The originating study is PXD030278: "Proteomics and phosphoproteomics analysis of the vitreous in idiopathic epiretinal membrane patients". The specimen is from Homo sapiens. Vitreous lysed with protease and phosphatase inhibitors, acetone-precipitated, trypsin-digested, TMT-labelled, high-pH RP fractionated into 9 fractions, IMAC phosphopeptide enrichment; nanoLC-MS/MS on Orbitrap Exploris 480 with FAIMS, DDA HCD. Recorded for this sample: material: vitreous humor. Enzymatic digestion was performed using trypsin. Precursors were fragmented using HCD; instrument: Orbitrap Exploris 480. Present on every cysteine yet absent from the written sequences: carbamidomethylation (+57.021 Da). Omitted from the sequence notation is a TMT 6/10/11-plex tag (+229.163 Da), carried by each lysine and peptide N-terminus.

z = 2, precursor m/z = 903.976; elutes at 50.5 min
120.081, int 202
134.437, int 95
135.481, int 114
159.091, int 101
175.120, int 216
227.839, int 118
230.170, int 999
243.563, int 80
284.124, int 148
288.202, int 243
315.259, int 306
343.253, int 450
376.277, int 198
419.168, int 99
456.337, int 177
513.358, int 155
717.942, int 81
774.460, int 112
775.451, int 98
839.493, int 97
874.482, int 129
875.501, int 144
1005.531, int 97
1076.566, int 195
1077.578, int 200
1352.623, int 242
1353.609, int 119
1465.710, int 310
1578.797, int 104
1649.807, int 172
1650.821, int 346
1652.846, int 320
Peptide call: LLGMETMAWQEIR
Estimated confidence: confident
Share of listed intensity explained: 51%
Protein's organism: Homo sapiens
Annotation: 175.120 y1 | 288.202 y2 | 343.253 b1 | 456.337 b2 | 513.358 b3 | 874.482 b6 | 1005.531 b7 | 1076.566 b8 | 315.259 a1 | 159.091 Imm-W | 230.170 cleaved tag | 1077.578 b8 13C